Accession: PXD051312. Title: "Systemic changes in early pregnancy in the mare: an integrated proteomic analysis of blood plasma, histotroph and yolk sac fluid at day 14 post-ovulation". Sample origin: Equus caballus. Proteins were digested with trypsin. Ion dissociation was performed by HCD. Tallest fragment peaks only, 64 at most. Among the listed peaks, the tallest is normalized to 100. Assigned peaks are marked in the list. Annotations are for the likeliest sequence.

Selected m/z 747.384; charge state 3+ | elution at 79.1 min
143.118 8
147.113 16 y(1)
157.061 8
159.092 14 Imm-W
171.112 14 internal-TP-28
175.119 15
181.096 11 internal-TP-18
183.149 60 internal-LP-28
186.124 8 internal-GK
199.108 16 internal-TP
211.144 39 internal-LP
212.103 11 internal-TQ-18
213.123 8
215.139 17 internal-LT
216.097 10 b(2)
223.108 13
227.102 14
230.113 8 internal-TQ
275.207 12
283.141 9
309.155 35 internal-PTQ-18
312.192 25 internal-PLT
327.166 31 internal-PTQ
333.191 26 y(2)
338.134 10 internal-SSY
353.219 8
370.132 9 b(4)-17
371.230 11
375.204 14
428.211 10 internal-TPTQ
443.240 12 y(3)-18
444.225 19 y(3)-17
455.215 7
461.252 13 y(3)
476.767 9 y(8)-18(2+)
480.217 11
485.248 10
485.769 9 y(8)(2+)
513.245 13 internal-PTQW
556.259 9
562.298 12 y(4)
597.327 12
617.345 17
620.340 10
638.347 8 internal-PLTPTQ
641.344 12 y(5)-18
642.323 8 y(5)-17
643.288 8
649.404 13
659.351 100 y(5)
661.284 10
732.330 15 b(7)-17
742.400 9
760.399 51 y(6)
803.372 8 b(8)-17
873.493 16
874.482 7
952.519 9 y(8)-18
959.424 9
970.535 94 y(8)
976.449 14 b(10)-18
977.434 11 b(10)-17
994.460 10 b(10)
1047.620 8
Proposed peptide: QSNGKYAASSYLPLTPTQWK
Confidence in the match: near certain, 99%
Could also be: none
Calculated monoisotopic mass: 2239.1273 Da
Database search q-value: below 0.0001
From protein: Immmunoglobulin lambda light chain variable region (IGL, A0A0A1E487)
Residues: 192-211
Organism: Equus caballus
Order not shown by the fragments: Q1-S2, N3-S10, Y11-L12, P13-L14